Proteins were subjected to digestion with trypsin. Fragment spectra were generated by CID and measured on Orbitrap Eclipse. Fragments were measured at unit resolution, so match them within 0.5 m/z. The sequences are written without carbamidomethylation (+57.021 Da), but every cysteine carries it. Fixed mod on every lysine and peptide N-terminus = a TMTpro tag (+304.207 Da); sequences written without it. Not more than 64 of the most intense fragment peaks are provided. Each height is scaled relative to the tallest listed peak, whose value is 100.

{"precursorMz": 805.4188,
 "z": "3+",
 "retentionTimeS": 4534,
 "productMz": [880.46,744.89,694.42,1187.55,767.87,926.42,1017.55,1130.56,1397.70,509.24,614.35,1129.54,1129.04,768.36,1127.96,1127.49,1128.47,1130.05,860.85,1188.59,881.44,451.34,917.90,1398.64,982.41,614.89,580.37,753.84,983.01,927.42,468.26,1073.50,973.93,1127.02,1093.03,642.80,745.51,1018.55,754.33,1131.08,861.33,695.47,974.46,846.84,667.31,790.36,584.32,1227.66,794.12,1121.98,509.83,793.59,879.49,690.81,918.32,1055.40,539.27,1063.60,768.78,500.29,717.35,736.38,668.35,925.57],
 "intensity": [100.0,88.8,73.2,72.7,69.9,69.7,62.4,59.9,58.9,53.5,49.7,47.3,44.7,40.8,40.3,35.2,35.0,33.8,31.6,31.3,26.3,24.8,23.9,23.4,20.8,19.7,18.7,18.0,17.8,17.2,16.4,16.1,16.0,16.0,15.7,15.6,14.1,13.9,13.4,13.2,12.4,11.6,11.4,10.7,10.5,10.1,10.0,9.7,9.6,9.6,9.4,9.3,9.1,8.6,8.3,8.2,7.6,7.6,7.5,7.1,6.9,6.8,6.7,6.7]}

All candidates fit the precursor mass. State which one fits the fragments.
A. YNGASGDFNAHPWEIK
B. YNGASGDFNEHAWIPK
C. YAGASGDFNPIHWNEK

C, YAGASGDFNPIHWNEK. Number of matched b and y ions: 8 for A, 6 for B and 23 for C.

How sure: 0.99
Ions assigned:
- 451.34: y1
- 468.26: b1
- 500.29: y5-H2O++
- 509.24: y5++
- 539.27: b2
- 580.37: y2
- 614.35: y7++
- 642.80: b10++
- 667.31: b4
- 694.42: y3
- 695.47: y3 isotope
- 744.89: y9++
- 754.33: b5
- 767.87: b12++
- 860.85: b13++
- 880.46: y4
- 881.44: y4 isotope
- 917.90: b14++
- 926.42: b7
- 927.42: b7 isotope
- 982.41: b15++
- 1017.55: y5
- 1018.55: y5 isotope
- 1073.50: b8
- 1130.56: y6
- 1187.55: b9
- 1188.59: b9 isotope
- 1227.66: y7
- 1397.70: b11
- 1398.64: b11 isotope